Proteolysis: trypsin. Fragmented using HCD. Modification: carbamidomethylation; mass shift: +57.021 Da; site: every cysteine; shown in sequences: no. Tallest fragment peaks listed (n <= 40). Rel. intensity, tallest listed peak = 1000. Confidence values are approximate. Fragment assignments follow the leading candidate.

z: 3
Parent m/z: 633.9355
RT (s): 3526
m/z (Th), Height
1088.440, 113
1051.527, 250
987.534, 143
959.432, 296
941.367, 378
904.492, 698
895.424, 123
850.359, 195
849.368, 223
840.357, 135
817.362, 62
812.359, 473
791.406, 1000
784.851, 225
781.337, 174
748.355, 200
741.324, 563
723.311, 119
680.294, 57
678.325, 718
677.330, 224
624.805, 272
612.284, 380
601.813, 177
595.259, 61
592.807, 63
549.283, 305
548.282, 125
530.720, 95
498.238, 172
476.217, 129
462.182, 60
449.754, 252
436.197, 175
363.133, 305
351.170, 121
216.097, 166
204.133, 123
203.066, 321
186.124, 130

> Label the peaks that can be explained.
204.133 is y2 +GK, 351.170 is y3 +M[+15.9949], 498.238 is y4 +F, 612.284 is y5 +N, 741.324 is y6 +E, 812.359 is y7 +A, 959.432 is y8 +F, 784.851 is y13++, 849.368 is y14++ +E, 203.066 is b2 +SD, 680.294 is b6, 781.337 is b7 +T, 941.367 is b8 +C, 1088.440 is b9 +F, 186.124 is y2-H2O, 548.282 is y5-CH4SO, 595.259 is y5-NH3, 677.330 is y6-CH4SO, 723.311 is y6-H2O, 840.357 is y14-H2O++, 462.182 is b8-H2O++

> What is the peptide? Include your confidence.
SDEGKYTCFAENFM[+15.9949]GK [firm]